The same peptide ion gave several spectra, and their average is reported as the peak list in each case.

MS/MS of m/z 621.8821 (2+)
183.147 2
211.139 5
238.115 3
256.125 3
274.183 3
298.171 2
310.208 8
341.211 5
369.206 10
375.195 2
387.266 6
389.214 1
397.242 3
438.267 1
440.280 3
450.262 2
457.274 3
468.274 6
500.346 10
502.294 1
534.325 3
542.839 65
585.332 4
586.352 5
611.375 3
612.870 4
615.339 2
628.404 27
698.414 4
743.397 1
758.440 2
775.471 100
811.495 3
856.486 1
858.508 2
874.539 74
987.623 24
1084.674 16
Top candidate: ASPLVFQLLVR, almost certain
Modified residues: none
Chemical formula: C59H99N15O14
Backbone bonds with an ion: 9 of 10
Protein's organism: Zea mays
Order taken from the database: V10-R11
Fragment matches:
- PL-CO internal, 183.147
- PL internal, 211.139
- b(3)-H2O, 238.115
- b(3), 256.125
- y(2), 274.183
- SPL internal, 298.171
- PLV internal, 310.208
- a(4), 341.211
- b(4), 369.206
- VFQ internal, 375.195
- y(3), 387.266
- FQL internal, 389.214
- SPLV internal, 397.242
- a(5), 440.280
- b(5)-H2O, 450.262
- PLVF internal, 457.274
- b(5), 468.274
- y(4), 500.346
- FQLL internal, 502.294
- y(9)-NH3++, 534.325
- y(9)++, 542.839
- PLVFQ internal, 585.332
- y(10)++, 586.352
- y(5)-NH3, 611.375
- precursor-H2O++, 612.870
- b(6), 615.339
- y(5), 628.404
- PLVFQL internal, 698.414
- b(7), 743.397
- y(6)-NH3, 758.440
- y(6), 775.471
- b(8), 856.486
- y(7), 874.539
- y(8), 987.623
- y(9), 1084.674

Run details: The sample was obtained from Zea mays. The method of fragmentation was CID.